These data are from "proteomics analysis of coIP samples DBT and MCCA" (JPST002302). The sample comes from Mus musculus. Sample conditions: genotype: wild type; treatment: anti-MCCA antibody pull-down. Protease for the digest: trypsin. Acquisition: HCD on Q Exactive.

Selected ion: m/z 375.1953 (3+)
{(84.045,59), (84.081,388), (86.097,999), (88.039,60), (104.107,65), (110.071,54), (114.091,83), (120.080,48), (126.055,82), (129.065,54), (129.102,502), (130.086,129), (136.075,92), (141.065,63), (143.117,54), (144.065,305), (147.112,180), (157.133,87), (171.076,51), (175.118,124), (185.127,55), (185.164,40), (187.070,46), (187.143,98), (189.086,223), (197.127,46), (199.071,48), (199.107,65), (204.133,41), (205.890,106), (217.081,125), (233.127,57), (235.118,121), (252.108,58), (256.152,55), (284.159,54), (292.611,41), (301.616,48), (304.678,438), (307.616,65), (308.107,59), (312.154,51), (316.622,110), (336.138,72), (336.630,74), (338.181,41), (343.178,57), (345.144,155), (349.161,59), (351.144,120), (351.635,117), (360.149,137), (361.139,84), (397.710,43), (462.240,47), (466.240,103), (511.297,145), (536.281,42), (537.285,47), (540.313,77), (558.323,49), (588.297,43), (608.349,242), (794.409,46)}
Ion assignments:
ion	m/z
y_1 +K	147.112
y_4 +HNL	511.297
y_4²⁺	256.152
y_5 +P	608.349
y_5²⁺	304.678
y_7 +AD	794.409
y_7²⁺	397.710
b_2 +DT	217.081
y_1-H2O	129.102
y_1-NH3	130.086
b_2-H2O	199.071
b_3-H2O	312.154
a_1	88.039
a_2	189.086
int. PHN	349.161
int. PHNL	462.240
imm. K-NH3	84.081
imm. L/I	86.097
imm. H	110.071
Hits:
* DTIADPHNLK: secure
Molecular formula: C48H78N14O17 | Calculated mass: 1122.5669 Da | Explained intensity: 52% | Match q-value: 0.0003 | Source protein: Oxaloacetate tautomerase Fahd2a, mitochondrial (Fahd2a, Q3TC72) | Protein positions: 224-233 | Organism: Mus musculus | Order taken from the database: D1-T2, A4-D5, H7-L9